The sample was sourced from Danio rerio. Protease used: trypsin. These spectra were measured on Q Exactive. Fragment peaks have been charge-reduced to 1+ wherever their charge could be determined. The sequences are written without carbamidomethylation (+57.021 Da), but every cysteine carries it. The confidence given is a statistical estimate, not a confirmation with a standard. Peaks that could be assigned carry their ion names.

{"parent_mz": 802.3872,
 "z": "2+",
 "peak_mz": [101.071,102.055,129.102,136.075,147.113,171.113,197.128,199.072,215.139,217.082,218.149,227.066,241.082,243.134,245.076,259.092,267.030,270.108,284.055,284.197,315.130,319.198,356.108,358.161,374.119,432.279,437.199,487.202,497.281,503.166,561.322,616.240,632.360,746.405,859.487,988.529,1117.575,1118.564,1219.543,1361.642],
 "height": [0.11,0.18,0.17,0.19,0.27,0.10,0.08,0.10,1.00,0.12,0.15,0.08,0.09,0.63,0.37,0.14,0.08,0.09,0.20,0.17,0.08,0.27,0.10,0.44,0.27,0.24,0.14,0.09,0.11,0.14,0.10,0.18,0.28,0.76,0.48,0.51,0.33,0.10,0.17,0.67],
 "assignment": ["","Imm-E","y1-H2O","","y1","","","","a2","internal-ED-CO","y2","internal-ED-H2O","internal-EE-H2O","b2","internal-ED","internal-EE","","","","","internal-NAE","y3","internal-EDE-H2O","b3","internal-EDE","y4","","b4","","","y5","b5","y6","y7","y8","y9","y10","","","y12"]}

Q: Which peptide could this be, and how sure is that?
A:
* LEDEEEINAELTAK (confident)

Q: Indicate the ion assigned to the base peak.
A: The peak at m/z 215.139 is the ion a2, which here means the first 2 residues (LE), charge 1+, minus CO.